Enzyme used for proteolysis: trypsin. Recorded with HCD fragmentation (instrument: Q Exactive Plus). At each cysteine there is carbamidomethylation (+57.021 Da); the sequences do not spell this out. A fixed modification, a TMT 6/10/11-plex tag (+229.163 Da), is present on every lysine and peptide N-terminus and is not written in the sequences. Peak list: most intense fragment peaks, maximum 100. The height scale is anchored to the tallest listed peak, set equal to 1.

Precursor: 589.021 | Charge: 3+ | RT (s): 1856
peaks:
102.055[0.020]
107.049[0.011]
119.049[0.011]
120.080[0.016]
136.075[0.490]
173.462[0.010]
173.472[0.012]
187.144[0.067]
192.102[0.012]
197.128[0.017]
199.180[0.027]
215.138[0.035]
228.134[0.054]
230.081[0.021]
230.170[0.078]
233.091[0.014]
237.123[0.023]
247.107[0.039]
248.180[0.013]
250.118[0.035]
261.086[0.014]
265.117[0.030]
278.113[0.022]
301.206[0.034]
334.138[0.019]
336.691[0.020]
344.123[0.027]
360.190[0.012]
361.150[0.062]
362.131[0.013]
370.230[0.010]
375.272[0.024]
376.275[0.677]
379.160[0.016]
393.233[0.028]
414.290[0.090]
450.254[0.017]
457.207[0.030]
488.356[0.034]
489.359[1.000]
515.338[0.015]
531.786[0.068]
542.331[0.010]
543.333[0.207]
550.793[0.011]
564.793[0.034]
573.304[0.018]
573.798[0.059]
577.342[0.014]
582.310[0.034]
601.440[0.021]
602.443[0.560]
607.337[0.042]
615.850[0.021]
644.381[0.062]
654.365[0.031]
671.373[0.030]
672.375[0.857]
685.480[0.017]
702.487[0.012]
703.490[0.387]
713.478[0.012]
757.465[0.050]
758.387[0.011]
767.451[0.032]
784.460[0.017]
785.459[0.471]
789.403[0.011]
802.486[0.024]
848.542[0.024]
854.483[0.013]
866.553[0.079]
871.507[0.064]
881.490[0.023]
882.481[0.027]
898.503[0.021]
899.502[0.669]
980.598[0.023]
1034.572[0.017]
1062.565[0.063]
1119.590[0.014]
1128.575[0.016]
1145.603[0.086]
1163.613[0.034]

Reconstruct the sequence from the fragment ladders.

Since the precursor at m/z 589.021 has charge 3+, its neutral mass is 1764.041 Da.

We read the y series from the C-terminus, starting from water plus a proton (19.018):
y1 376.275: +357.257 = K(+229.16)
y2 489.359: +113.084 = L/I
y3 602.443: +113.084 = L/I
y4 703.490: +101.047 = T
y5 866.553: +163.063 = Y
y6 980.598: +114.045 = N
Beyond the last y ion, up to the whole peptide (MH+): 784.45 = a stretch of undetermined residues

Series: b; read from: N-terminus; start: a proton (1.007):
b1 301.206: +300.199 = A with the terminal +229.16
b2 414.290: +113.084 = L/I
b3 543.333: +129.043 = E
b4 672.375: +129.042 = E
b5 785.459: +113.084 = L/I
b6 899.502: +114.043 = N
b7 1062.565: +163.063 = Y
b8 1163.613: +101.048 = T
From the last b ion to the whole peptide (MH+, less water): 583.42 = a stretch of undetermined residues

ALEELNYTLIK, calculated mass 1764.044 Da, is the peptide that was matched. The masses do not tell L from I, so that choice is not read from the ladders.

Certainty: 99%
Marked peaks: y1 (376.275) | y2 (489.359) | y3 (602.443) | y4 (703.490) | y5 (866.553) | y6 (980.598) | b1 (301.206) | b2 (414.290) | b3 (543.333) | b4 (672.375) | b5 (785.459) | b6 (899.502) | b7 (1062.565) | b8 (1163.613) | y4-H2O (685.480) | y5-H2O (848.542) | b4-H2O (654.365) | b5-H2O (767.451) | b6-H2O (881.490) | b6-NH3 (882.481) | b8-H2O (1145.603) | a3 (515.338) | a4 (644.381) | a5 (757.465) | a6 (871.507) | a7 (1034.572) | internal TL-CO (187.144) | internal TL-H2O (197.128) | internal TL (215.138) | internal LN (228.134) | internal YT-CO (237.123) | internal YT-H2O (247.107) | internal NY-CO (250.118) | internal YT (265.117) | internal NY (278.113) | internal NYT-H2O (361.150) | internal NYT (379.160) | Imm-E (102.055) | Imm-Y (136.075) | cleaved tag (230.170)